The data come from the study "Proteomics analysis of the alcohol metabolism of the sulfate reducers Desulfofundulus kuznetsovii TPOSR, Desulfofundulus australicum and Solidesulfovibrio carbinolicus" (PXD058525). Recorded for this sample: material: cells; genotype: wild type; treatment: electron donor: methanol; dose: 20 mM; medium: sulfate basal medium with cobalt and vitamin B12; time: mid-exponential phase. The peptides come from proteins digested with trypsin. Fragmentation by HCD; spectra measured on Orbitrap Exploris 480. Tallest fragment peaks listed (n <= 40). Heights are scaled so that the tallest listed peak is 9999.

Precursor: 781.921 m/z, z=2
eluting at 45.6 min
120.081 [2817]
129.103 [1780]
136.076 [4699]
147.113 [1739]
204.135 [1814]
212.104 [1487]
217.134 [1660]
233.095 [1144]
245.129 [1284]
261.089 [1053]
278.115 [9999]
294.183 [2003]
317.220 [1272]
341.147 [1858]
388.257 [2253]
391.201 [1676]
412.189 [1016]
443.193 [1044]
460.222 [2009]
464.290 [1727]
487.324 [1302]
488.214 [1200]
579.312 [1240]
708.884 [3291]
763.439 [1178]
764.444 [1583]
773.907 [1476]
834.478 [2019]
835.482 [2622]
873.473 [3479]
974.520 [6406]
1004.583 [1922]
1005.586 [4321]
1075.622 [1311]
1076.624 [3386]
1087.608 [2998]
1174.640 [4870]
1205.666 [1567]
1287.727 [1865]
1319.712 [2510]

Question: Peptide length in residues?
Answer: The peptide has 15 residues.

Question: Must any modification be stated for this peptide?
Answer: Modifications to report: none.

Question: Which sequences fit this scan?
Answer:
* FPNEAGLAAIDGLFK, 99%

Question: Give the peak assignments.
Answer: immonium F = 120.08; y1-H2O = 129.10; y1 = 147.11; a2 = 217.13; b2 = 245.13; y2 = 294.18; int. PNE = 341.15; a4 = 460.22; y4 = 464.29; b4 = 488.21; y5 = 579.31; y7 = 763.44; y8 = 834.48; y10 = 1004.58; y11 = 1075.62
Further peaks fit a co-eluting peptide: YNLSLTGDDVVALGK [z=2] - y2 = 204.14; b2 = 278.12; y3 = 317.22; y4 = 388.26; b3 = 391.20; y5 = 487.32; y9 = 873.47; y10 = 974.52; y11 = 1087.61; y12 = 1174.64; y13 = 1287.73